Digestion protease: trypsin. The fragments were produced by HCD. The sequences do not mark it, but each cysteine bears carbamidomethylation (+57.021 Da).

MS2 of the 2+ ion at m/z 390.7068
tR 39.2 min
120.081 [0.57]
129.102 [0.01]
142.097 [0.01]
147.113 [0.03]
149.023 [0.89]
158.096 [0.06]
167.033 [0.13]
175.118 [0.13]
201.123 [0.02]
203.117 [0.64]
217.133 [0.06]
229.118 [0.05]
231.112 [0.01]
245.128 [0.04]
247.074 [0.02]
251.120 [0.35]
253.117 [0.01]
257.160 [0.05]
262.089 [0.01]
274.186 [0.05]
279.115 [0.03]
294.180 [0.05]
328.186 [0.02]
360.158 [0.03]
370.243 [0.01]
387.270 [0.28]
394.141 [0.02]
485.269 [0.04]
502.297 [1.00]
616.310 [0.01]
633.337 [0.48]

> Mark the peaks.
m/z 175.118: y1
m/z 274.186: y2
m/z 387.270: y3
m/z 502.297: y4
m/z 633.337: y5
m/z 279.115: b2
m/z 394.141: b3
m/z 257.160: y2-17
m/z 370.243: y3-17
m/z 485.269: y4-17
m/z 616.310: y5-17
m/z 251.120: a2
m/z 201.123: int(DL-28)
m/z 229.118: int(DL)
m/z 247.074: int(MD)
m/z 328.186: int(DLV)
m/z 360.158: int(MDL)
m/z 120.081: imm(F)

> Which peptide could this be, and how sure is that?
FMDLVR (confidence 0.99)

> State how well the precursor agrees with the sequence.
-1.2 ppm, based on a calculated m/z of 390.7073.

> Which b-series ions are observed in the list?
b2 and b3.